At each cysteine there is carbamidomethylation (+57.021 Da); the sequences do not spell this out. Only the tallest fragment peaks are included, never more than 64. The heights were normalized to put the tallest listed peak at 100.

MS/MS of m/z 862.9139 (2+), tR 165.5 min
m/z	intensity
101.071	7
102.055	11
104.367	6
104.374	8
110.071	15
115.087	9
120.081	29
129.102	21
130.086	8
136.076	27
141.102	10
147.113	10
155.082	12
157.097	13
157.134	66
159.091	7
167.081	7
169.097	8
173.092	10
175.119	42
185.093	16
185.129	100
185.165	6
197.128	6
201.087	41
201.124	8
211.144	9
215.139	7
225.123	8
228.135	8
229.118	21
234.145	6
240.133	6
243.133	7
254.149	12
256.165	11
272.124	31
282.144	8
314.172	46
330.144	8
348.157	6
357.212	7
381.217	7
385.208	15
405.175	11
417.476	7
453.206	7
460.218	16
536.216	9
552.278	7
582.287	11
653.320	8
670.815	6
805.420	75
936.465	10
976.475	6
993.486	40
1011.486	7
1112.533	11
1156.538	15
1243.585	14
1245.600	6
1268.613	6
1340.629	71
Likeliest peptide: LAEAPSYGMPGVVYDR, probability 90%
Mods: none; Molecular formula: C77H117N19O24S; Monoisotopic mass: 1723.8240 Da; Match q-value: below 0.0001; Species: Bordetella bronchiseptica; Neutral mass: 1723.813 Da
Ions assigned: imm. E 102.06 | int. GV-CO 129.10 | imm. Y 136.08 | int. AP-CO 141.10 | int. PG 155.08 | int. GV 157.10 | a2 157.13 | int. PS-H2O 167.08 | int. AP 169.10 | int. AE-CO 173.09 | y1 175.12 | int. PS 185.09 | b2 185.13 | int. AE 201.09 | int. PGV 254.15 | int. GVV 256.17 | int. AEA 272.12 | b3 314.17 | int. PSY-H2O 330.14 | int. PSY 348.16 | a4 357.21 | b4 385.21 | int. PSYG 405.18 | y3 453.21 | y8-NH3(2+) 460.22 | int. PSYGM 536.22 | y4 552.28 | y12(2+) 670.82 | y7 805.42 | y8 936.47 | y9 993.49 | y10 1156.54 | y11 1243.59 | y12 1340.63

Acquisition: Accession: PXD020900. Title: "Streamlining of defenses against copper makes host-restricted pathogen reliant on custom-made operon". Sample: Bordetella bronchiseptica. Recorded for this sample: material: cells; medium: Stainer-Scholte medium. Digestion was done with trypsin. The instrument was Q Exactive.